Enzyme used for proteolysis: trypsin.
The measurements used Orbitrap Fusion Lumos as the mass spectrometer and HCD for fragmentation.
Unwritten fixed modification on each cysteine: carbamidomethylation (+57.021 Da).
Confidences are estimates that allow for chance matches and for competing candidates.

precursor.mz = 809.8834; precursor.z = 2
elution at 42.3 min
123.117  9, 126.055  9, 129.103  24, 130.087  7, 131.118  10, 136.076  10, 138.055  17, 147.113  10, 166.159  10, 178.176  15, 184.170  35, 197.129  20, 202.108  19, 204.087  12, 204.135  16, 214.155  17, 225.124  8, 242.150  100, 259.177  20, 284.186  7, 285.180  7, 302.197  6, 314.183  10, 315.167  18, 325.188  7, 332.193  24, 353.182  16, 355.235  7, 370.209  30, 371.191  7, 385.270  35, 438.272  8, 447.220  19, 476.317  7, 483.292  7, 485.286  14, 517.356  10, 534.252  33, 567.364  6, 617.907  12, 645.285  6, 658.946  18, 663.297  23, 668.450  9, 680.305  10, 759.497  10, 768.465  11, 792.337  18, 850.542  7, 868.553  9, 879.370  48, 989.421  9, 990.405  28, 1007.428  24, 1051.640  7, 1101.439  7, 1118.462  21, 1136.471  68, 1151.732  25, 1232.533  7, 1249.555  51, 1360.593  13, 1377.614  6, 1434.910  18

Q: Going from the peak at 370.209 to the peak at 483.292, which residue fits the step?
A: With a residue mass of 113.084, leucine or isoleucine (L/I) matches the gap of 113.083.

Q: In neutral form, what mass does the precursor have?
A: (m/z − 1.00728) × 2 = 1617.752 Da.

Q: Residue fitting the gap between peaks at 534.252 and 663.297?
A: The separation is 129.045, consistent with glutamate (E) at residue mass 129.043.

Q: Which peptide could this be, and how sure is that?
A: GALQIEQSEESDQGK
Estimated confidence: secure
Other possibilities: none

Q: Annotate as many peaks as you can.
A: 129.103 = y1-H2O | 130.087 = y1-NH3 | 147.113 = y1 | 204.135 = y2 | 214.155 = a3 | 242.150 = b3 | 314.183 = y3-H2O | 315.167 = y3-NH3 | 332.193 = y3 | 353.182 = b4-NH3 | 355.235 = int(LQI) | 370.209 = b4 | 371.191 = int(QIE) | 447.220 = y4 | 483.292 = b5 | 534.252 = y5 | 645.285 = y6-H2O | 663.297 = y6 | 680.305 = y12-H2O++ | 792.337 = y7 | 879.370 = y8 | 989.421 = y9-H2O | 990.405 = y9-NH3 | 1007.428 = y9 | 1118.462 = y10-H2O | 1136.471 = y10 | 1232.533 = y11-NH3 | 1249.555 = y11 | 1360.593 = y12-NH3 | 1377.614 = y12

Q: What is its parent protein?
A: Receptor-type tyrosine-protein phosphatase delta (PTPRD, P23468, Homo sapiens), residues 190 to 204; the same sequence is also encoded elsewhere (other genes: 2).

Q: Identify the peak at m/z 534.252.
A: The peak at m/z 534.252 is assigned to y5, which represents the last 5 residues (SDQGK), charge 1+.